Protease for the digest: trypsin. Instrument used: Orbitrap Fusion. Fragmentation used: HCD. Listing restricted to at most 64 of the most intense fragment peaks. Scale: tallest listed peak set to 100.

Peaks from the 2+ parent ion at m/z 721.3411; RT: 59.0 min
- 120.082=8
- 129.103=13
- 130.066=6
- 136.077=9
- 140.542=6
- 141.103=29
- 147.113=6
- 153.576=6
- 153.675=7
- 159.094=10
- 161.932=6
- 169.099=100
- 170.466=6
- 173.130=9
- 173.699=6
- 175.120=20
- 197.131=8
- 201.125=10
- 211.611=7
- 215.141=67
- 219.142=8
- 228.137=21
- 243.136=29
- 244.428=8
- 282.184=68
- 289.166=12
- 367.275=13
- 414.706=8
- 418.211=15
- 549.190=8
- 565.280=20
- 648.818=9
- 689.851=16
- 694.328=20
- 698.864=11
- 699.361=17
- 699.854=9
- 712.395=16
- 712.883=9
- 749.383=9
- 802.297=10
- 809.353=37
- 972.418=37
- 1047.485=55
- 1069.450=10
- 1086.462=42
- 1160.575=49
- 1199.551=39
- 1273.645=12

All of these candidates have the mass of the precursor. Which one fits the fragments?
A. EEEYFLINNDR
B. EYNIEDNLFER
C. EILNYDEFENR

Selected: C, EILNYDEFENR. For the b and y ions, the match counts are 1 for A, 1 for B and 10 for C.

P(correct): 99%
Matched peaks: 120.082 is immonium F, 136.077 is immonium Y, 175.120 is y1, 215.141 is a2, 243.136 is b2, 289.166 is y2, 418.211 is y3, 565.280 is y4, 694.328 is y5, 809.353 is y6, 972.418 is y7, 1086.462 is y8, 1199.551 is y9